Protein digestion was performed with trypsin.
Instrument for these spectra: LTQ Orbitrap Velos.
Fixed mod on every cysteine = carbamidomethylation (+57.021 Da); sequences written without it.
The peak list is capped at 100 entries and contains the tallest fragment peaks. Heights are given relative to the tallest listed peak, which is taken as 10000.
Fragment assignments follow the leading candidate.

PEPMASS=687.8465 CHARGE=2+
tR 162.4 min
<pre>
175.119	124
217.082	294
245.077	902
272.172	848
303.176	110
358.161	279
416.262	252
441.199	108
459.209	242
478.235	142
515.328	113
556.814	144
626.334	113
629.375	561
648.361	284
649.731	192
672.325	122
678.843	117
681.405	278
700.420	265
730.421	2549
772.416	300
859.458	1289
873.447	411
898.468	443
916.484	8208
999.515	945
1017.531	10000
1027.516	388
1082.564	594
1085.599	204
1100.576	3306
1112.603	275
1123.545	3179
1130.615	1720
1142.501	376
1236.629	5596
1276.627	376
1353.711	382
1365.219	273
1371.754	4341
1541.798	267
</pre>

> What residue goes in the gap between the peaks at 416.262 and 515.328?
The gap equals 99.066 and corresponds to valine (V), which has a residue mass of 99.068.

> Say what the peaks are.
175.119 → y1
303.176 → y2
416.262 → y3
515.328 → y4
629.375 → y5
730.421 → y6
859.458 → y7
916.484 → y8
1017.531 → y9
1130.615 → y10
245.077 → b2
358.161 → b3
459.209 → b4
898.468 → y8-H2O
999.515 → y9-H2O
1112.603 → y10-H2O
441.199 → b4-H2O
217.082 → a2
678.843 → prec-H2O(2+)

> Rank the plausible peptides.
DELTGETNVLQR [almost certain, 99%]

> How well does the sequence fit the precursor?
Using the theoretical m/z of 687.8466, one obtains an error of -0.2 ppm.

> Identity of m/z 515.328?
Peak at m/z 515.328, assigned y4: the last 4 residues (VLQR), charge 1+.